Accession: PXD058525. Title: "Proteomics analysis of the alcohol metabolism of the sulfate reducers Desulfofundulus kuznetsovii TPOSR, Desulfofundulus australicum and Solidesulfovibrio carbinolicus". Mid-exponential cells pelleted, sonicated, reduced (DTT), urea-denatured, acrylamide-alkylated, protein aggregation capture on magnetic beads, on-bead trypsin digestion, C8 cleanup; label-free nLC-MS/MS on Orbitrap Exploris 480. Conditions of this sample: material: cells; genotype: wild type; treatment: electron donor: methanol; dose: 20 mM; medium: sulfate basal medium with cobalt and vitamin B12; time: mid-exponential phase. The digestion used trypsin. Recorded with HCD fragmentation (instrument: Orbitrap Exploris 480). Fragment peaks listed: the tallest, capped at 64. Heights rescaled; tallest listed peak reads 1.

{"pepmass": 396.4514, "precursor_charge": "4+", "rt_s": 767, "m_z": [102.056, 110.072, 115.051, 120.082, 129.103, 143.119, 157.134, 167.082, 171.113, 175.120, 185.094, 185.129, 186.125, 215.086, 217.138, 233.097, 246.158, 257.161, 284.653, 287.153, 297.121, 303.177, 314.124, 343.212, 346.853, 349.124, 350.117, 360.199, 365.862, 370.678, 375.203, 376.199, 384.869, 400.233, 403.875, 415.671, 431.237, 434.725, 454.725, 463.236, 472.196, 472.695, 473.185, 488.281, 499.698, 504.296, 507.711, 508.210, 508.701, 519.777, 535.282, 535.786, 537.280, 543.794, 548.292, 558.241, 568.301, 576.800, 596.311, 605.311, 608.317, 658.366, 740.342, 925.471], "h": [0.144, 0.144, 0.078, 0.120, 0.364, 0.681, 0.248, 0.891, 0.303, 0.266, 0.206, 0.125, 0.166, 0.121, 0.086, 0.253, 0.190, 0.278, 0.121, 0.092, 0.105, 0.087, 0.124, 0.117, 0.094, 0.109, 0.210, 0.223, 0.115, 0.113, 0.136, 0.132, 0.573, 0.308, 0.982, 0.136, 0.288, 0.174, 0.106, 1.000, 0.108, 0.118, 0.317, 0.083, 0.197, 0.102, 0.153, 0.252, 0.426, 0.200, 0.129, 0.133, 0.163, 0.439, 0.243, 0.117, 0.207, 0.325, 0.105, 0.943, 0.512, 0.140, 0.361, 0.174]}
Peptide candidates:
  EMLGGGIGKGDHANAR (confident)
Modified residues: none | Elemental formula: C64H107N23O22S | Bonds covered: 12 of 15 | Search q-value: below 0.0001 | From protein: Clp protease ClpC (C3Y92_06035, A0A4P6HI48) | Location: 882-897 | Neutral mass: 1581.776 Da
Fragment assignments: a1 102.056 | imm. H 110.072 | int GG 115.051 | int LG-CO 143.119 | int LG 171.113 | y1 175.120 | int GK 186.125 | a2 233.097 | y2 246.158 | y5 2+ 284.653 | y10 3+ 346.853 | y3 360.199 | y11 3+ 365.862 | y7 2+ 370.678 | y12 3+ 384.869 | y13 3+ 403.875 | y4 431.237 | y8 2+ 434.725 | y9-NH3 2+ 454.725 | y9 2+ 463.236 | y10 2+ 519.777 | y11 2+ 548.292 | y5 568.301 | y12 2+ 576.800 | y13-H2O 2+ 596.311 | y13 2+ 605.311 | y7 740.342 | y9 925.471